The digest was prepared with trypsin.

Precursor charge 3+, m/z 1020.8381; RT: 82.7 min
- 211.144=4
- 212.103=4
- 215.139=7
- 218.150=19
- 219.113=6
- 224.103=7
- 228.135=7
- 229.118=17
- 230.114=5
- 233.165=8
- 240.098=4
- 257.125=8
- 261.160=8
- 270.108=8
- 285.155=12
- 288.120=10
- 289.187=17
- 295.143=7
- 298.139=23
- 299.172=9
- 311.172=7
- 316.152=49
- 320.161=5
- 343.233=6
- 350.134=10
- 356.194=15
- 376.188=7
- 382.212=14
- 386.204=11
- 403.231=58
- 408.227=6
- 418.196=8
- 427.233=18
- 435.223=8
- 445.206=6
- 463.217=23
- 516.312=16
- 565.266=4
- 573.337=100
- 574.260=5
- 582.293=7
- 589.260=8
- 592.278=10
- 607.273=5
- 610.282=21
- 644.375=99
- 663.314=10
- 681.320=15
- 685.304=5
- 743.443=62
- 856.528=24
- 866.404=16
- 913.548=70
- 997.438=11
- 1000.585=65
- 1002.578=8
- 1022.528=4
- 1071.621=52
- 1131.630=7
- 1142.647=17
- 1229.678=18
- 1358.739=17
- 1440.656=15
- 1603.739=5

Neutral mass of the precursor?
M = (m/z − 1.00728) × 3 = 3059.492 Da.

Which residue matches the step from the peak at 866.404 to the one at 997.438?
Peak-to-peak difference 131.034; matches methionine (M), residue mass 131.040.

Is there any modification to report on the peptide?
No modifications to list.

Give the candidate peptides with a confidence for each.
SDLFFAGQMTGVEGYVESAASGLVAGINAAK
Certainty: firm, 99%

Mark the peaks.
{"internal SAA-H2O": 212.103, "y2": 218.150, "internal FA": 219.113, "internal IN": 228.135, "internal DL": 229.118, "internal SAA": 230.114, "internal LF-CO": 233.165, "internal AGQ": 257.125, "internal LF": 261.160, "internal ESA-H2O": 270.108, "internal GIN": 285.155, "internal ESA": 288.120, "y3": 289.187, "internal FF": 295.143, "b3-H2O": 298.139, "internal INA": 299.172, "b3": 316.152, "internal GYV": 320.161, "internal EGY": 350.134, "internal AGIN": 356.194, "internal DLF": 376.188, "y4-NH3": 386.204, "y4": 403.231, "internal LFF": 408.227, "a4": 435.223, "b4-H2O": 445.206, "b4": 463.217, "y5": 516.312, "y6": 573.337, "a5": 582.293, "b5-H2O": 592.278, "b5": 610.282, "y7": 644.375, "b6-H2O": 663.314, "b6": 681.320, "y8": 743.443, "y9": 856.528, "b8": 866.404, "y10": 913.548, "b9": 997.438, "y11": 1000.585, "y12": 1071.621, "y13": 1142.647, "y14": 1229.678, "y15": 1358.739, "b14": 1440.656, "b15": 1603.739}

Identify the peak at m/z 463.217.
Assignment for m/z 463.217: b4, i.e. the first 4 residues (SDLF), charge 1+.

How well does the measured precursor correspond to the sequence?
With a calculated m/z of 1020.8376, the error comes to +0.5 ppm.